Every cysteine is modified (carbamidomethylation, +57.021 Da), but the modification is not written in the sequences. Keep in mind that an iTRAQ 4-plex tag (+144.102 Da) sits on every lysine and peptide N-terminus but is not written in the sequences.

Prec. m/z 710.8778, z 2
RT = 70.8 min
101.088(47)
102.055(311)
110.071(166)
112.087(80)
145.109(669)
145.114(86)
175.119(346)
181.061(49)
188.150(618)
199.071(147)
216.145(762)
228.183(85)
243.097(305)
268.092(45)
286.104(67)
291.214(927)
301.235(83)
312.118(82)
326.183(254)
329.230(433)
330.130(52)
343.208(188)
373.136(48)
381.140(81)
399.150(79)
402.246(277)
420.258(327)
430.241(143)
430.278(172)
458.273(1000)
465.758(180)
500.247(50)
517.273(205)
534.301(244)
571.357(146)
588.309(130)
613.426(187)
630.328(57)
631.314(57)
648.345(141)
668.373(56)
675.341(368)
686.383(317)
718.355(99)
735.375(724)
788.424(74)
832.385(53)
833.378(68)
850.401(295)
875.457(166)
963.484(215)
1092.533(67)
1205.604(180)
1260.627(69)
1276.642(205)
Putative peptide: ALELDSNNEK (confidence 99%)
Molecular formula: C54[13C]6H101N15[15N]2O22
Error: -2.7 ppm
From protein: Peptidyl-prolyl cis-trans isomerase FKBP4 (Fkbp4, P30416)
Protein's organism: Mus musculus
Neutral mass: 1419.741 Da
Stretches of unproven order: none
Fragment annotation:
mz,ion
291.214,y_1 +K
420.258,y_2 +E
534.301,y_3 +N
648.345,y_4 +N
735.375,y_5 +S
850.401,y_6 +D
963.484,y_7 +L
1092.533,y_8 +E
1205.604,y_9 +L
216.145,b_1 +A
329.230,b_2 +L
458.273,b_3 +E
571.357,b_4 +L
686.383,b_5 +D
402.246,y_2-H2O
517.273,y_3-NH3
630.328,y_4-H2O
631.314,y_4-NH3
718.355,y_5-NH3
832.385,y_6-H2O
833.378,y_6-NH3
668.373,b_5-H2O
188.150,a_1
301.235,a_2
430.278,a_3
102.055,E immonium
145.109,cleaved tag

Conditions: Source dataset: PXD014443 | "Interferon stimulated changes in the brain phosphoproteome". This sample is of Mus musculus origin. Recorded for this sample: material: primary astrocytes; extract: singly phosphorylated peptides; fraction: 2. The protein sample was treated with trypsin for digestion. Instrument for these spectra: Q Exactive.